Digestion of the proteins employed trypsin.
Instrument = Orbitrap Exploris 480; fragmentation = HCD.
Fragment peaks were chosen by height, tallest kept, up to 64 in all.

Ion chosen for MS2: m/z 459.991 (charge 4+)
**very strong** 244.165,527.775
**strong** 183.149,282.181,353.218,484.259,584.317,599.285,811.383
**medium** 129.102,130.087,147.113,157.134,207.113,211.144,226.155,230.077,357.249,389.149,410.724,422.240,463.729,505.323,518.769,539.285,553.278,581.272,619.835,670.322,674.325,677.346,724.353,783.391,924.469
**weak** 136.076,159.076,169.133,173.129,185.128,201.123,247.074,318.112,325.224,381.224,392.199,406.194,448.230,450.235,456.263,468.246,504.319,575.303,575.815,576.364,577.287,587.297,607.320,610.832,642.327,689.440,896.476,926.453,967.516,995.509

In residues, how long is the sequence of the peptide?
It has 17 residues.

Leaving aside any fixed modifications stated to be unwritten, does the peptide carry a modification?
No, nothing to report.

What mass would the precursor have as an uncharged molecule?
1835.935 Da, i.e. (m/z − 1.00728) × 4.

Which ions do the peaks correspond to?
ion	m/z
y1	147.11
y2	244.17
y3	381.22
y5	607.32
y7++	410.72
y8	967.52
y9++	527.78
y10++	584.32
y11++	619.84
y12++	677.35
b2	211.14
b3	282.18
b4	353.22
b5	484.26
b6	599.29
b7	670.32
y1-H2O	129.10
y1-NH3	130.09
y2-H2O	226.16
y9-H2O++	518.77
y11-H2O++	610.83
b6-H2O	581.27
a2	183.15
a4	325.22
a5	456.26
a7	642.33
internal IA-CO	157.13
internal LS-CO	173.13
internal IA	185.13
internal LS	201.12
internal MD	247.07
internal AMD	318.11
internal AAMD	389.15
internal SFGR	448.23

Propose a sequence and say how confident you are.
- PIAAMDALSFGRPEHPK [0.99]

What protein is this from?
Phosphoribosylformylglycinamidine synthase subunit PurL (purL, A1B943), residues 123 to 139.